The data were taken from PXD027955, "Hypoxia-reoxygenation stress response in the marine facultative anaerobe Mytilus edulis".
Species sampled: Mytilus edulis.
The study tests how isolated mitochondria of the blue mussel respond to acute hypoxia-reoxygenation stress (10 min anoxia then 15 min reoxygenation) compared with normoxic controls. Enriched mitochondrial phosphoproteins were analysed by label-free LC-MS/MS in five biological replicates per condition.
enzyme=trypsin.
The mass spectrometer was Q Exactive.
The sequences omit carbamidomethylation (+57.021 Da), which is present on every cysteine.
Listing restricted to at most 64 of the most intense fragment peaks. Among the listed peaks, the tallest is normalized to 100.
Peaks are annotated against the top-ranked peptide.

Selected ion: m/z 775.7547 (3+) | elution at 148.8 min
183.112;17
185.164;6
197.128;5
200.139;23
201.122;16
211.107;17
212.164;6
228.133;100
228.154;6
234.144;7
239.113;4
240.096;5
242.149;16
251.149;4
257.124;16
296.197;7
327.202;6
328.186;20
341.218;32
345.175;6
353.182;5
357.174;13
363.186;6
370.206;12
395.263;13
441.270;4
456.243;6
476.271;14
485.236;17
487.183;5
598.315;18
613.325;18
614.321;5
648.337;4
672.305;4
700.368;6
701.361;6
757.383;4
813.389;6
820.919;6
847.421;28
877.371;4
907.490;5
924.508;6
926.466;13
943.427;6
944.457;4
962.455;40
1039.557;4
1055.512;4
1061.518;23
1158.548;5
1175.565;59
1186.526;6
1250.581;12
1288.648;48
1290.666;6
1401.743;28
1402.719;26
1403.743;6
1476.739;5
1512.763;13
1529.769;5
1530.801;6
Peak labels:
mz,ion
228.133,b2
1175.565,y10
1288.648,y11
962.455,y8
341.218,b3
1401.743,y12
847.421,y7
200.139,a2
1061.518,y9
328.186,internal LVD
613.325,y5
485.236,internal DLQQ
211.107,b2-NH3
242.149,internal LQ
257.124,internal QQ
476.271,y4
357.174,internal DLQ
1512.763,y13-NH3
370.206,internal LQQ
234.144,y2
924.508,b8
820.919,y14-NH3(2+)
327.202,internal NLV
345.175,y3-H2O
363.186,y3
700.368,y6
701.361,y12(2+)
456.243,internal VDLQ
1529.769,y13
1158.548,y10-NH3
907.490,b8-NH3
441.270,internal LVDL
944.457,y8-H2O
251.149,internal HI
First choice: INLVDLQQLLNVDFSHIESK - near certain
Modifications: none | Formula: C104H169N27O33 | Monoisotopic mass: 2324.2376 Da | Explained intensity: 73% | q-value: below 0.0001 | Protein match: UFL1 (MEDL_50598, A0A8S3UB82) | Residues: 76-95 | Species: Mytilus edulis | Precursor neutral mass: 2324.242 Da | Order not shown by the fragments: I1-N2, V4-Q7, S19-K20